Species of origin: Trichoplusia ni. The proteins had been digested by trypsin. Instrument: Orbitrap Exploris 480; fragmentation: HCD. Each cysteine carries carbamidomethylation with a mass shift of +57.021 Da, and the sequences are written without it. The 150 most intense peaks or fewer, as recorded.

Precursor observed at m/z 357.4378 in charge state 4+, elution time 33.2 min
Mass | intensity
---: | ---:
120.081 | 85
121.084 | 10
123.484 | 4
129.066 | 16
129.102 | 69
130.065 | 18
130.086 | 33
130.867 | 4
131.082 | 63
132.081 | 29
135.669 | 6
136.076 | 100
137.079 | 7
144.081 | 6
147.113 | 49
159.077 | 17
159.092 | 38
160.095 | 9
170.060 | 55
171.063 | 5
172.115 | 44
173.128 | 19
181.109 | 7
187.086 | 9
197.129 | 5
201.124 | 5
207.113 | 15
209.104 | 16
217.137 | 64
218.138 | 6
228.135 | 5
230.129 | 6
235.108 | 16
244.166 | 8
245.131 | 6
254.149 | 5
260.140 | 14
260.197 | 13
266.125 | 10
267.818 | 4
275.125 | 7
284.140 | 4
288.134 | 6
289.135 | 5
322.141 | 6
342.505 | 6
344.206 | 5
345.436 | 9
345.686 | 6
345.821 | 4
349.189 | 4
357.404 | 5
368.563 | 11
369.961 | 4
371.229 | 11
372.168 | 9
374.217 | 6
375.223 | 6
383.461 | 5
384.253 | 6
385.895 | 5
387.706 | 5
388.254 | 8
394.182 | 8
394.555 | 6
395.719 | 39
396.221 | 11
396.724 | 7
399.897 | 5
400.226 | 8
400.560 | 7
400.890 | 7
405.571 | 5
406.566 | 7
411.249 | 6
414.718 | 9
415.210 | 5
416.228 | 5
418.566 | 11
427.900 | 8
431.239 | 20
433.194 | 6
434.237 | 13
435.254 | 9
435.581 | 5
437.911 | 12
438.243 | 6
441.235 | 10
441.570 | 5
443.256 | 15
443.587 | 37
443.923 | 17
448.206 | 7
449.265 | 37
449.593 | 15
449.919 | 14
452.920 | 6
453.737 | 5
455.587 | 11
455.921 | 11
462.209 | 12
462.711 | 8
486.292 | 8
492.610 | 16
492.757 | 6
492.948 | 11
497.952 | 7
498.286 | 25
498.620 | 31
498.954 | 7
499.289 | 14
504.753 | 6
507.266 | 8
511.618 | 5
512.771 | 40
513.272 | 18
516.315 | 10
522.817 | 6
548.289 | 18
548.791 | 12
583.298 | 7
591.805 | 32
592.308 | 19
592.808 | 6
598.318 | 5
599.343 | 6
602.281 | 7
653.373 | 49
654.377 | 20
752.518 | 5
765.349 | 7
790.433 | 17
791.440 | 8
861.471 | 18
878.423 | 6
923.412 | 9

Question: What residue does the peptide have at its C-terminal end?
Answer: Lysine, K.

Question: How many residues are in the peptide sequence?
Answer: Residues: 12.

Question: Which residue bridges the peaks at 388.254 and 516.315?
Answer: The observed gap, 128.061, agrees with the residue mass of glutamine (Q), 128.059.

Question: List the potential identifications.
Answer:
- MLSAYAHHQQLK - 99%

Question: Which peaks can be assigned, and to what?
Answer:
- y(1)-H2O, 129.102
- y(1)-NH3, 130.086
- Imm-Y, 136.076
- Imm-Y iso1, 137.079
- y(1), 147.113
- a(2), 217.137
- a(2) iso1, 218.138
- b(2), 245.131
- y(2), 260.197
- int. SAY, 322.141
- y(3)-NH3, 371.229
- int. YAH, 372.168
- y(3), 388.254
- int. HQQ, 394.182
- y(6)++, 395.719
- y(6)++ iso1, 396.221
- y(6)++ iso2, 396.724
- y(7)++, 431.239
- int. HQQL, 507.266
- y(8)++, 512.771
- y(8)++ iso1, 513.272
- y(4), 516.315
- y(9)++, 548.289
- y(9)++ iso1, 548.791
- y(10)++, 591.805
- y(10)++ iso1, 592.308
- y(10)++ iso2, 592.808
- y(5), 653.373
- y(5) iso1, 654.377
- y(6), 790.433
- y(6) iso1, 791.440
- y(7), 861.471

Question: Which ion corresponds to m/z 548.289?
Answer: Assignment for m/z 548.289: y(9)++, i.e. the last 9 residues (AYAHHQQLK), charge 2+.

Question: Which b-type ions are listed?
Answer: b2.

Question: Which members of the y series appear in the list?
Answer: y1, y2, y3, y4, y5, y6, y7, y8, y9 and y10.

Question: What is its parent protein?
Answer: Fibrosin-1-like protein isoform X1 (LOC113498910, A0A7E5W377), residues 1312 to 1323.